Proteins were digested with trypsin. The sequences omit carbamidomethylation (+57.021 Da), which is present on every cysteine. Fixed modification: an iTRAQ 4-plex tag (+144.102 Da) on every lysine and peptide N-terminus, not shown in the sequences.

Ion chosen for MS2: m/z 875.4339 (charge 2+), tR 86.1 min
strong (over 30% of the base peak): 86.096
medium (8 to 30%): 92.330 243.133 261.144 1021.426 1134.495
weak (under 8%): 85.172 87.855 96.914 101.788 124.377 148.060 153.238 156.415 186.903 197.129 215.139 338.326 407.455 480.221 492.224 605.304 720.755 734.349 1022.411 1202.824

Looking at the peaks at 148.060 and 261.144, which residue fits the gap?
The residue mass of leucine or isoleucine (L/I) is 113.084, which matches the gap of 113.084.

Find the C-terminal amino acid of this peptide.
Glutamate [E].

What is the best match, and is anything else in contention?
DMTLEGDDLILEIE
Est. probability: 99%

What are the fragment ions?
148.060,y(1)
261.144,y(2)
492.224,b(3)
605.304,b(4)
734.349,b(5)
1021.426,b(8)
243.133,y(2)-H2O
197.129,internal TL-H2O
215.139,internal TL
86.096,L/I immonium

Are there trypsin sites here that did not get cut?
No missed sites.